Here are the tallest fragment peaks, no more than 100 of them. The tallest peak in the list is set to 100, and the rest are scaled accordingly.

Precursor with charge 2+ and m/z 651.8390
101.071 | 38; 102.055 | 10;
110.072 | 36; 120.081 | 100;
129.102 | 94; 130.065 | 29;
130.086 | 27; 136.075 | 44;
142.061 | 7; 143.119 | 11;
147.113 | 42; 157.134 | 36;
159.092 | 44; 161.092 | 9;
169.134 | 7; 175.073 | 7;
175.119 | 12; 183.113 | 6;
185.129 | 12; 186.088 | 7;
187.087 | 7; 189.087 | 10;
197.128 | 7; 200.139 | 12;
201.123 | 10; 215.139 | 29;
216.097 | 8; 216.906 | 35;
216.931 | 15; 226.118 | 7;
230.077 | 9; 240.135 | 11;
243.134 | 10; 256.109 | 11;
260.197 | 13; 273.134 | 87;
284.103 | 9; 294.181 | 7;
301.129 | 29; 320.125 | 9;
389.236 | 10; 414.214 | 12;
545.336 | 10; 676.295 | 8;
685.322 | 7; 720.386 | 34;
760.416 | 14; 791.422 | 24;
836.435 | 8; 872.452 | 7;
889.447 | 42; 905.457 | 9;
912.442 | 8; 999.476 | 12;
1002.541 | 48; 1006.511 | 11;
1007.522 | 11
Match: NWLENSGLELK, probability 0.99
Modifications: none
Chemical formula: C58H91N15O19
Calculated monoisotopic mass: 1301.6616 Da
Matched intensity: 41%
Backbone bonds with an ion: 6 of 10
Protein: Arsenate reductase family protein (IGS65_000510, A0AAX1K2Y7)
Position in protein: 44-54
Neutral mass: 1301.663 Da
Residues the ladder does not order: N1-W2, N5-L8
Peak annotations:
147.113	y1
260.197	y2
389.236	y3
760.416	y7
889.447	y8
1002.541	y9
301.129	b2
414.214	b3
129.102	y1-H2O
130.086	y1-NH3
284.103	b2-NH3
273.134	a2
102.055	immonium E
159.092	immonium W

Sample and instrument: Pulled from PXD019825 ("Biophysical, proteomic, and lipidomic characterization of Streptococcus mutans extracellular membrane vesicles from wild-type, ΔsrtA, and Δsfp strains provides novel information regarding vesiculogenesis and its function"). Sample source (organism): Streptococcus mutans serotype C. Proteolysis: trypsin. Spectra were acquired on Q Exactive HF.